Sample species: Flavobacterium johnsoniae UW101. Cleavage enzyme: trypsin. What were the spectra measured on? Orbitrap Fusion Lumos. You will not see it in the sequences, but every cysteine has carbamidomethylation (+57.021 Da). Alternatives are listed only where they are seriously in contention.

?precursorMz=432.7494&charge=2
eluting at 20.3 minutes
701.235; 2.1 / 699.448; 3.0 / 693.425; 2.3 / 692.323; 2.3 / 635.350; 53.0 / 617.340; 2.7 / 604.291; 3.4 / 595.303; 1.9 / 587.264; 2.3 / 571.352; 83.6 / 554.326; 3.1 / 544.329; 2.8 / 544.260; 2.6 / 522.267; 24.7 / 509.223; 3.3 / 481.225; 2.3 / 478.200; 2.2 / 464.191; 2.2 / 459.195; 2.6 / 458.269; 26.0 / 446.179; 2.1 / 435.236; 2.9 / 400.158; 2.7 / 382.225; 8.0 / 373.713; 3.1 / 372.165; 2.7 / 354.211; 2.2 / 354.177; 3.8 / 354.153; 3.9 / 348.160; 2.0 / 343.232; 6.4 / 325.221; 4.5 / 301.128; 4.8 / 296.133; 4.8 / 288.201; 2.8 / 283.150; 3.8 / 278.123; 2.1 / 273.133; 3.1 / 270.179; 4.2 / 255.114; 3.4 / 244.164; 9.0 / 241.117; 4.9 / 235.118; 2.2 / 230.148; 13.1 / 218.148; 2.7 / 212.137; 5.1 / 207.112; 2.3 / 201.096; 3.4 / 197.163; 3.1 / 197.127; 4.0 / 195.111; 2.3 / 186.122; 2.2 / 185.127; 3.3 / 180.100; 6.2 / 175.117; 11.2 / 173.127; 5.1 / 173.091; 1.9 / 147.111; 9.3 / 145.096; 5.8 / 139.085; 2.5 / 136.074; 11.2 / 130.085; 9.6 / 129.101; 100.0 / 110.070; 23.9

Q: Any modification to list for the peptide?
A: Yes, report oxidation on M5.

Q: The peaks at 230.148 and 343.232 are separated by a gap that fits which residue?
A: Delta = 113.084; match: leucine or isoleucine (L/I) (residue mass 113.084).

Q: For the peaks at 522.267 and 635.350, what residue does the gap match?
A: gap=113.083; residue=leucine or isoleucine (L/I); residue mass=113.084

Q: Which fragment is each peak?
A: [(175.117, "y1"), (212.137, "b2-H2O"), (230.148, "b2"), (288.201, "y2"), (325.221, "b3-H2O"), (343.232, "b3"), (373.713, "y6-NH3^2"), (382.225, "y6^2"), (435.236, "y3"), (458.269, "y4-CH4SO"), (522.267, "y4"), (571.352, "y5-CH4SO"), (617.340, "y5-H2O"), (635.350, "y5"), (699.448, "y6-CH4SO")]

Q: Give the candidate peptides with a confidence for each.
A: TKLSM(+15.99)LR (very high)

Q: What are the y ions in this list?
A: y1, y2, y3, y4, y5 and y6.

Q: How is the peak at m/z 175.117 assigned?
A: That peak, m/z 175.117, is y1: the last residue (R), charge 1+.

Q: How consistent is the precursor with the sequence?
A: Calc. m/z 432.7522, error -6.5 ppm.